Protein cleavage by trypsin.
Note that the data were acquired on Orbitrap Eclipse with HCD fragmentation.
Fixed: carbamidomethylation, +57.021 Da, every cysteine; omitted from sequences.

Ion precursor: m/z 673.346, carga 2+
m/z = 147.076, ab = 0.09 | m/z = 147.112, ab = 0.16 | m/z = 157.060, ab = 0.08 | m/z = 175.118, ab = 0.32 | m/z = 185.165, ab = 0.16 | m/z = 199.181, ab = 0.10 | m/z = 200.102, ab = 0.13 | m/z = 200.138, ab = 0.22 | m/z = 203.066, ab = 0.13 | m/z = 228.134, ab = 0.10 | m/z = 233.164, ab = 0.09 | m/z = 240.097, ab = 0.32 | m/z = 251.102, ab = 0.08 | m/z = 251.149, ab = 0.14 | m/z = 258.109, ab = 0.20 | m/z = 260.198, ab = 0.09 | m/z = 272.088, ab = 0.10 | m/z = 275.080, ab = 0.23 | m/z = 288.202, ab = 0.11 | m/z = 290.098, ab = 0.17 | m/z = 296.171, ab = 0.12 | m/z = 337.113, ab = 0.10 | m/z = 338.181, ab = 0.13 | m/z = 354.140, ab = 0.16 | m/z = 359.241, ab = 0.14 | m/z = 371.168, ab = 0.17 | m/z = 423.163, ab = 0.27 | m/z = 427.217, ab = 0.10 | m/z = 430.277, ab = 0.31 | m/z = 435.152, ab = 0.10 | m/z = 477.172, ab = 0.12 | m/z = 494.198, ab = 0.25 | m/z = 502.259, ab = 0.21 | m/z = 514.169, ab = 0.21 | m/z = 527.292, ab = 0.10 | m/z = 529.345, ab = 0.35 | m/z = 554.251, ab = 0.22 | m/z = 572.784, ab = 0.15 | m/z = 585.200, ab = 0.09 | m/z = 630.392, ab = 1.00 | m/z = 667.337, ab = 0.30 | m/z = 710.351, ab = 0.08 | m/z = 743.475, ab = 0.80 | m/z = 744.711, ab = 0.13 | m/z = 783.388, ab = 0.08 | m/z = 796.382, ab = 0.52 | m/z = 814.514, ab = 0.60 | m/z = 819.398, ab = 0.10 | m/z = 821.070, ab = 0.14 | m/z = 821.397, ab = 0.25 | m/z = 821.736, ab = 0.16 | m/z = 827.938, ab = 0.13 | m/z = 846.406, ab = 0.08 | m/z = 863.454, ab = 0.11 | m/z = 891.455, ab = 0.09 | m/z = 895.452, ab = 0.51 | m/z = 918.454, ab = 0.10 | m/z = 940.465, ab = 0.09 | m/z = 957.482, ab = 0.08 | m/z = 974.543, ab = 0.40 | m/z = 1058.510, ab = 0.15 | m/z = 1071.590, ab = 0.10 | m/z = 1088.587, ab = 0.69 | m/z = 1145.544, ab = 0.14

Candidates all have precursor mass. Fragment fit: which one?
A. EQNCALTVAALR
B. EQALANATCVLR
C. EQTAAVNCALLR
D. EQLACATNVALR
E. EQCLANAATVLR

Final answer: A, EQNCALTVAALR. b and y ions matched: 11 for A, 5 for B, 5 for C, 6 for D and 6 for E.

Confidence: almost certain, 99%
Matched peaks:
- 175.12: y1
- 240.10: b2-H2O
- 258.11: b2
- 275.08: internal NC
- 288.20: y2
- 354.14: b3-H2O
- 359.24: y3
- 430.28: y4
- 514.17: b4-H2O
- 529.35: y5
- 630.39: y6
- 743.48: y7
- 814.51: y8
- 974.54: y9
- 1088.59: y10
Another precursor seems to contribute: SDSYVELSEYR (2+, m/z 674.30): b2 203.07, b3 290.10, y2 338.18, y5 667.34, y6 796.38, y7 895.45, y8 1058.51, y9 1145.54